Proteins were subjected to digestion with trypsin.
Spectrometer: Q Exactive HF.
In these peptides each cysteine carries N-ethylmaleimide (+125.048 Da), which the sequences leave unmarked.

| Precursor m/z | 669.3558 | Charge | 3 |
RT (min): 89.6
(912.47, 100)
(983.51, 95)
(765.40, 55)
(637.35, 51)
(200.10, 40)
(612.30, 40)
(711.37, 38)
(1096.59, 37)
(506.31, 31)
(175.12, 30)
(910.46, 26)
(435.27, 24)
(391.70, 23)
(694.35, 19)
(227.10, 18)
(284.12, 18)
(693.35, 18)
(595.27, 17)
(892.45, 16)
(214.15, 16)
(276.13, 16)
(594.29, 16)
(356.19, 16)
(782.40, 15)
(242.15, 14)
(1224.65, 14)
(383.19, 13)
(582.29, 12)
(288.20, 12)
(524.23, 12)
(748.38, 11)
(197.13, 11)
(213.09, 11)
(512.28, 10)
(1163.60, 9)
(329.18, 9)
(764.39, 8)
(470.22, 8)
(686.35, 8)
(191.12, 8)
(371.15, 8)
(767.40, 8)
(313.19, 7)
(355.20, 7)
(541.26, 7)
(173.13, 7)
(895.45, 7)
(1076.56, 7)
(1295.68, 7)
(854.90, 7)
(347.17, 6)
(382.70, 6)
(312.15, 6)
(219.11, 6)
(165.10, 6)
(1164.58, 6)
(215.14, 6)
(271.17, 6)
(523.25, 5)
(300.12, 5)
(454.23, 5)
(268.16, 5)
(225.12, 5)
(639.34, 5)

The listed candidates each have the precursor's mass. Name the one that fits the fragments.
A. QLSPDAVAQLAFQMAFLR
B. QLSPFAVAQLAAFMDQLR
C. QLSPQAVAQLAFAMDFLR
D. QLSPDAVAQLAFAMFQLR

Answer A: QLSPDAVAQLAFQMAFLR.

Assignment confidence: confident, 99%
Assignments: 175.12 is y(1); 191.12 is int. AF-CO; 200.10 is int. AQ; 213.09 is int. PD; 214.15 is a(2); 219.11 is int. AF; 225.12 is b(2)-NH3; 242.15 is b(2); 271.17 is y(2)-NH3; 276.13 is int. FQ; 284.12 is int. PDA; 288.20 is y(2); 300.12 is int. SPD; 312.15 is b(3)-NH3; 313.19 is int. AQL; 329.18 is b(3); 347.17 is int. AFQ; 371.15 is int. SPDA; 383.19 is int. PDAV; 435.27 is y(3); 454.23 is int. PDAVA; 506.31 is y(4); 523.25 is b(5)-H2O; 524.23 is b(5)-NH3; 541.26 is b(5); 582.29 is int. PDAVAQ; 594.29 is b(6)-H2O; 595.27 is b(6)-NH3; 612.30 is b(6); 637.35 is y(5); 693.35 is b(7)-H2O; 711.37 is b(7); 748.38 is y(6)-NH3; 764.39 is b(8)-H2O; 765.40 is y(6); 782.40 is b(8); 892.45 is b(9)-H2O; 895.45 is y(7)-NH3; 910.46 is b(9); 912.47 is y(7); 983.51 is y(8); 1076.56 is b(11)-H2O; 1096.59 is y(9); 1224.65 is y(10); 1295.68 is y(11)